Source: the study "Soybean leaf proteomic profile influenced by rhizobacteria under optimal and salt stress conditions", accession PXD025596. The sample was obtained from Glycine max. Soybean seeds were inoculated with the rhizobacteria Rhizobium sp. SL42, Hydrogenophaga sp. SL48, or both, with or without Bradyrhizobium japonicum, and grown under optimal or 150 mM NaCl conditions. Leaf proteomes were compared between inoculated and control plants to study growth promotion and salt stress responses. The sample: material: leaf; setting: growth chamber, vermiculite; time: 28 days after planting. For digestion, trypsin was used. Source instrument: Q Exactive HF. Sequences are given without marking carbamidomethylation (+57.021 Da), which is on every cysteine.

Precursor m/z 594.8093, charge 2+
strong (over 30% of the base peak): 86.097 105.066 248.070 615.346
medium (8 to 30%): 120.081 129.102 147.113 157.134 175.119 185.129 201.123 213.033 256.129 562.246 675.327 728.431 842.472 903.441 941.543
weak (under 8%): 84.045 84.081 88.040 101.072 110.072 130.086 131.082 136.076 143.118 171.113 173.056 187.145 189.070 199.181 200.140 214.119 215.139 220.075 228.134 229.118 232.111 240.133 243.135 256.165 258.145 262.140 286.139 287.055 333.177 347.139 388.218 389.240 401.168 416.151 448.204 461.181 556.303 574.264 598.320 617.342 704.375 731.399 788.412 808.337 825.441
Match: SCVNLPTLER [90%]
Modified residues: only the fixed ones; Precursor error: +6.0 ppm; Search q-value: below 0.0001; Observed mass: 1187.604 Da; Stretches of unproven order: S1-C2, P6-E9
Assigned peaks:
84.045,imm(E-H2O)
86.097,imm(L/I)
175.119,y1
187.145,int(TL-CO)
200.140,int(NL-CO)
214.119,int(VN)
215.139,int(TL)
220.075,a2
228.134,int(NL)
243.135,int(LE)
248.070,b2
347.139,b3
461.181,b4
574.264,b5
598.320,y5-NH3
615.346,y5
728.431,y6
825.441,y7-NH3
842.472,y7
941.543,y8